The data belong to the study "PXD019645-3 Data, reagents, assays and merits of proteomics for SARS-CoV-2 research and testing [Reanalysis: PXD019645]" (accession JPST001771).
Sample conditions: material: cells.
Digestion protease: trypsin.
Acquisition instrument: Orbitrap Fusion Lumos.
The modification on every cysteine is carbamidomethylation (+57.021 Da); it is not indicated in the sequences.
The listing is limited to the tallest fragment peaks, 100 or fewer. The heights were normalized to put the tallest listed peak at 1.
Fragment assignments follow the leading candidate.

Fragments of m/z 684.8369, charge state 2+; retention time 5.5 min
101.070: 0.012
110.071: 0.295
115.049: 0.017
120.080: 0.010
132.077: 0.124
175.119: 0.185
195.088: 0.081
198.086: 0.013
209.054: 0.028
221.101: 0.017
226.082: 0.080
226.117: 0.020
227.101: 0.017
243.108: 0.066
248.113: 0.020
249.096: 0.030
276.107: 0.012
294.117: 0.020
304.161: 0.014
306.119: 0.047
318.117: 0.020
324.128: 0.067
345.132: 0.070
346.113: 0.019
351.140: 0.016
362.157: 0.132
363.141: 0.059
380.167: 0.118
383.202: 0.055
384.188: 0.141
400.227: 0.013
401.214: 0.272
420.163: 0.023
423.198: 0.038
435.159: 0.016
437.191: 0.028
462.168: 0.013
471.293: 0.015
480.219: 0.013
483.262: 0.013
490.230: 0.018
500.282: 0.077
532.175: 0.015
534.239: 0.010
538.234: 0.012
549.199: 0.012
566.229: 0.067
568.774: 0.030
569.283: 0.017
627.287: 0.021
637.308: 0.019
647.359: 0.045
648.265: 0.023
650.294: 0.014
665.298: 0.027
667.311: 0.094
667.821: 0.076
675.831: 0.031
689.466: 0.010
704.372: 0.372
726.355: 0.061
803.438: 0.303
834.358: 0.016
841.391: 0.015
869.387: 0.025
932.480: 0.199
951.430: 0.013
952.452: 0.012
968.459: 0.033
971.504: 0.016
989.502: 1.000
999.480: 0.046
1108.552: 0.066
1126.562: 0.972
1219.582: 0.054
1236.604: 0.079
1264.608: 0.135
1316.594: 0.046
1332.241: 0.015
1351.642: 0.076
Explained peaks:
y_1: 175.119
y_2: 304.161
y_3: 401.214
y_4: 500.282
y_6: 704.372
y_7: 803.438
y_8: 932.480
y_9: 989.502
y_10: 1126.562
b_2: 243.108
b_3: 380.167
b_4: 437.191
b_5: 566.229
b_6: 665.298
b_8: 869.387
b_9: 968.459
y_3-H2O: 383.202
y_3-NH3: 384.188
y_10-H2O: 1108.552
y_11-H2O: 1236.604
b_2-NH3: 226.082
b_3-H2O: 362.157
b_3-NH3: 363.141
b_4-NH3: 420.163
b_5-NH3: 549.199
b_9-NH3: 951.430
a_5: 538.234
a_6: 637.308
a_8: 841.391
parent-H2O(2+): 675.831
internal HG: 195.088
internal PE: 227.101
internal HGE-H2O: 306.119
internal HGE: 324.128
internal HGEV: 423.198
imm. Q: 101.070
imm. H: 110.071
imm. F: 120.080
Peptide call: NQHGEVGFVPER 0.99
Calculated monoisotopic mass: 1367.6582 Da; Matched intensity: 79%; Observed mass: 1367.659 Da